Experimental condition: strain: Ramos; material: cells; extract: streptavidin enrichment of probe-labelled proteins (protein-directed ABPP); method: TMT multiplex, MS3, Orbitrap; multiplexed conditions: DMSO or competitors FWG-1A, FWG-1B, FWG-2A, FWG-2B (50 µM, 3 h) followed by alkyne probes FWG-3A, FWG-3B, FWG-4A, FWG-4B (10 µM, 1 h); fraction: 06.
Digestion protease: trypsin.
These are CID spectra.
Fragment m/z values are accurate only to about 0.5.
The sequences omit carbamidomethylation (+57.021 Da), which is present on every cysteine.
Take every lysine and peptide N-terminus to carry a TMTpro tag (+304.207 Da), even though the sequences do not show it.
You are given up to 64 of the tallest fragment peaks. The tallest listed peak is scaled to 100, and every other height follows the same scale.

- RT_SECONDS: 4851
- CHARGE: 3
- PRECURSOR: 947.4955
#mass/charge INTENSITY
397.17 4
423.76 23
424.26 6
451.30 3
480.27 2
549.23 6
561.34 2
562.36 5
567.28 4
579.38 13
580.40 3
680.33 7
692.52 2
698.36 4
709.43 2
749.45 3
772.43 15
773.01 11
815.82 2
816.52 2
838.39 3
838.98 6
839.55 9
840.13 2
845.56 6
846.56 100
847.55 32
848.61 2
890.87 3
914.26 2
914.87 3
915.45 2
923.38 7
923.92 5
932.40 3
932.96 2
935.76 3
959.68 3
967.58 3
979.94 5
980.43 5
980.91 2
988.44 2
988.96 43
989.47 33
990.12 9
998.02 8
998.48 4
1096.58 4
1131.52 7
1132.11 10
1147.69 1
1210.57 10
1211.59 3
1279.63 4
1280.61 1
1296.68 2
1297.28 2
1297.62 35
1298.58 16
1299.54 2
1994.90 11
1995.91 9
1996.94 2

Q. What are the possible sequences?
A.
  YLQEEENSPPSDSTIPGIQK (confidence 0.99)

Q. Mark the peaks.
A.
y5++: 423.76
y1: 451.30
y2-H2O: 561.34
y2-NH3: 562.36
y2: 579.38
y2 isotope: 580.40
y3: 692.52
b3: 709.43
y4: 749.45
y12++: 772.43
y13++: 815.82
y5: 846.56
b13++: 890.87
b14-H2O++: 932.40
y6: 959.68
b5: 967.58
b15-H2O++: 988.96
b15++: 998.02
b6: 1096.58
b18++: 1131.52
y8: 1147.69
b7: 1210.57
b7 isotope: 1211.59
b8-H2O: 1279.63
b8: 1297.62
b8 isotope: 1298.58
b15: 1994.90
b15 isotope: 1995.91

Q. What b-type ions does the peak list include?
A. b3, b5, b6, b7, b8, b13, b15 and b18.

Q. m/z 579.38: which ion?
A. That peak, m/z 579.38, is y2: the last 2 residues (QK), charge 1+.